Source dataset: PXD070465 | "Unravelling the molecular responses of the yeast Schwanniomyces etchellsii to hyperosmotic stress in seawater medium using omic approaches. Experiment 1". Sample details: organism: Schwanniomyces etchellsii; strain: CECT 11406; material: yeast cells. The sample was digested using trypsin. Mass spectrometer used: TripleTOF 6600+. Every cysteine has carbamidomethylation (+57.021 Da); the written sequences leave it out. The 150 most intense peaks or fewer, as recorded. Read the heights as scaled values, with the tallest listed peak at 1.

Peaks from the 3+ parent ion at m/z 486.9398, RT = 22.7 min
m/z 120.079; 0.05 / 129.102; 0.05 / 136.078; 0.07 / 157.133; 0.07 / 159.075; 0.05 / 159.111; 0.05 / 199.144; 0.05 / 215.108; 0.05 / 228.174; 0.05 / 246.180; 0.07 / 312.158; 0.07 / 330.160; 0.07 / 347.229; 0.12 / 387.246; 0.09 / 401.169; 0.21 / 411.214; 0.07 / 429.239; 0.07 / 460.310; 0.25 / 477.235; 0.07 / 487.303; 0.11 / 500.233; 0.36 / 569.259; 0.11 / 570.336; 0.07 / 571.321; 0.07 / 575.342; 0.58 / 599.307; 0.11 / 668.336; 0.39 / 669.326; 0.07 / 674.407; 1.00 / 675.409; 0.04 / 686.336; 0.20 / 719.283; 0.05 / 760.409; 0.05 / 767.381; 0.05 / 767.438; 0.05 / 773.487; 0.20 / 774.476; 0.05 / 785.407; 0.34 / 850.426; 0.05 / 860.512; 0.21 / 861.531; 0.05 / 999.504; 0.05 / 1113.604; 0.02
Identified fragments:
246.180: y2
347.229: y3
460.310: y4
575.342: y5
674.407: y6
773.487: y7
387.246: y7 2+
860.512: y8
500.233: b5
599.307: b6
686.336: b7
785.407: b8
999.504: b10
129.102: y1-H2O
668.336: b7-H2O
767.381: b8-H2O
199.144: int VV
401.169: int PTSD
429.239: int VDLT
675.409: y6 isotope
Rank 1: VPTSDVSVVDLTVK [98%]
Modifications: none
Elemental formula: C64H111N15O23
Calculated mass: 1457.7977 Da
Precursor error: -0.1 ppm
Intensity explained: 76%
Order taken from the database: V1-D5, V13-K14